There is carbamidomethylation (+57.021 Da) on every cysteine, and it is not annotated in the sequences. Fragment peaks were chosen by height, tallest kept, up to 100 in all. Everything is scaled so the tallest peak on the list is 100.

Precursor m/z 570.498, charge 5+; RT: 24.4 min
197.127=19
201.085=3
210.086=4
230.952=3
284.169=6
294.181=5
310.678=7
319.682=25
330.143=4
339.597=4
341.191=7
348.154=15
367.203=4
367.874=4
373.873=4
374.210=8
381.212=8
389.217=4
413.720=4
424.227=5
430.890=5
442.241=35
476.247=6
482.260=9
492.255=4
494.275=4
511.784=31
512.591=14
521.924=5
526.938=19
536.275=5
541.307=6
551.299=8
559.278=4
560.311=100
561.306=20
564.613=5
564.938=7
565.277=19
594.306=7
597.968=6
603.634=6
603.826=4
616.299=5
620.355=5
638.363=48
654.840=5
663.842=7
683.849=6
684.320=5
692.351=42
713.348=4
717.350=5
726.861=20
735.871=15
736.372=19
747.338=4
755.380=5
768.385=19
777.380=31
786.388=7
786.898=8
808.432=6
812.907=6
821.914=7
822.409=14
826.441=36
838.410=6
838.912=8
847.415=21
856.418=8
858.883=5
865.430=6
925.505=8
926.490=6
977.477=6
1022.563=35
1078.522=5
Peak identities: {"y(2) +HK": 284.17, "y(3) +G": 341.19, "y(4) +T": 442.24, "y(5) +V": 541.31, "y(6) +P": 638.36, "y(6)²⁺": 319.68, "y(8)²⁺ +ST": 413.72, "y(9) +V": 925.51, "y(10) +P": 1022.56, "y(10)²⁺": 511.78, "y(11)²⁺ +P": 560.31, "y(11)³⁺": 373.87, "y(12)²⁺ +S": 603.83, "b(3) +SPY": 348.15, "b(4) +K": 476.25, "b(7) +PRP": 826.44, "b(12)²⁺": 663.84, "b(13)²⁺ +G": 692.35, "b(14)²⁺ +S": 735.87, "b(15)²⁺ +T": 786.39, "b(16)²⁺ +A": 821.91, "b(17)²⁺ +S": 865.43, "y(4)-H2O": 424.23, "y(6)-H2O": 620.36, "y(6)-H2O²⁺": 310.68, "y(11)-H2O²⁺": 551.30, "y(18)-NH3²⁺": 847.42, "b(3)-H2O": 330.14, "b(7)-H2O": 808.43, "b(12)-H2O²⁺": 654.84, "b(13)-NH3²⁺": 683.85, "b(14)-H2O²⁺": 726.86, "b(15)-H2O²⁺": 777.38, "b(16)-H2O²⁺": 812.91, "b(17)-H2O²⁺": 856.42, "internal PV": 197.13, "internal PPV": 294.18, "internal SPPV": 381.21, "internal PYK": 389.22, "internal PPVST": 482.26, "internal PVTGH": 492.26, "b(14)²⁺ isotope": 736.37}
Assignment: SPYKPRPPQSSTGSTASPPVSTPVTGHK
Probability correct: 99%
Formula: C124H198N36O41; Species: Homo sapiens; Order not fixed by the main ion series: S1-Y3, P5-P7, P8-T12, S21-T22, H27-K28

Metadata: The sample was prepared from Homo sapiens. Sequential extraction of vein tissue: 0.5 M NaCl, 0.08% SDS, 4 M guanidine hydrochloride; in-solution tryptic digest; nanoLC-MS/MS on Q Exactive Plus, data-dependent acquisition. Fragmentation was carried out by HCD.